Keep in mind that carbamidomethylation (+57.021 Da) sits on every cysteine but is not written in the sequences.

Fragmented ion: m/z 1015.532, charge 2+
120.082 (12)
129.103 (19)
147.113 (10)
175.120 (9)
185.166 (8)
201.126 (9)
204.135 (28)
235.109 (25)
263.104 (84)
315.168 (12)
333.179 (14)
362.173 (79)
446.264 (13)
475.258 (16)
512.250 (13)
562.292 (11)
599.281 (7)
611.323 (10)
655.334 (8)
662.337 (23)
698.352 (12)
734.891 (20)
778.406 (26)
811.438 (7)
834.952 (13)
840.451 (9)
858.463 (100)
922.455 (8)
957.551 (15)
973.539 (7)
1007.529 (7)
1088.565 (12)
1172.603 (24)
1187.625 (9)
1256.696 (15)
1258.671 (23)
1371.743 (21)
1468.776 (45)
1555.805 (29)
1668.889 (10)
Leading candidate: DFVISPDGNKVPVSELEGK
Probability correct: 0.99
Also possible: n/a
Neutral mass: 2029.049 Da
Labelled peaks: y8 at 858.463, b2 at 263.104, b3 at 362.173, y14 at 1468.776, y15 at 1555.805, y2 at 204.135, y15++ at 778.406, a2 at 235.109, b11 at 1172.603, y6 at 662.337, y14++ at 734.891, y1-H2O at 129.103, b4 at 475.258, y12 at 1256.696, y3 at 333.179, internal PDGNK at 512.250, y16++ at 834.952, y4 at 446.264, Imm-F at 120.082, y3-H2O at 315.168, b5 at 562.292, y16 at 1668.889, y1 at 147.113, internal PDGNKV at 611.323, internal IS at 201.126, y8-H2O at 840.451, internal PVSELE at 655.334

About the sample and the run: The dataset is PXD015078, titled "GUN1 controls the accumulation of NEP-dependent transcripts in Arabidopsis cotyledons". Species sampled: Arabidopsis thaliana. The sample: strain: Col-0; genotype: wild type; material: seedlings (cotyledons); treatment: lincomycin; time: 6 days after sowing; extract: soluble protein fraction. Digestion: trypsin. These spectra were measured on Q Exactive.